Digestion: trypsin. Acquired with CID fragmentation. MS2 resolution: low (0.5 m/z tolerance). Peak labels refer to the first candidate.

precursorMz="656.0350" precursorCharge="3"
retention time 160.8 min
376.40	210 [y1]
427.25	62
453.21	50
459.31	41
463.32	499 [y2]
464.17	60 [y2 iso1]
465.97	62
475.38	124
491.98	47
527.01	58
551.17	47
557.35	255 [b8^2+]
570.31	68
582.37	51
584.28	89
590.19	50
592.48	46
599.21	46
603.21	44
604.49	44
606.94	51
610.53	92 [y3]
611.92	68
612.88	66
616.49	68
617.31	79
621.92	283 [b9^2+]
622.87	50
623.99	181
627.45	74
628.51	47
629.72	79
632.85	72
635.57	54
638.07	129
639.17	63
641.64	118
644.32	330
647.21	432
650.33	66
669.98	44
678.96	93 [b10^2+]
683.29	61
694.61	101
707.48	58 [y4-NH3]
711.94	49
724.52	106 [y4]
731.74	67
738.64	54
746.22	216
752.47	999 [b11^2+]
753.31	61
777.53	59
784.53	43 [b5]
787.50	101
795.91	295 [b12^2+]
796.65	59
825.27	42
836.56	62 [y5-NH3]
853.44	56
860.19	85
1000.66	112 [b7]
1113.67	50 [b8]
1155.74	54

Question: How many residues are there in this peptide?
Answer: Its length is 13 residues.

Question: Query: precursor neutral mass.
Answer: Applying (m/z − 1.00728) × 3 yields 1965.083 Da.

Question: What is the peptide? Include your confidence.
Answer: (tmt)-AIQLESELENFSK(tmt)
Estimated probability: 99%

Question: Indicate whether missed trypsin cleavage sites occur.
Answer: No missed sites.

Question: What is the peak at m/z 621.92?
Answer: The ion b9^2+ gives the peak at m/z 621.92; it corresponds to the first 9 residues (AIQLESELE), charge 2+.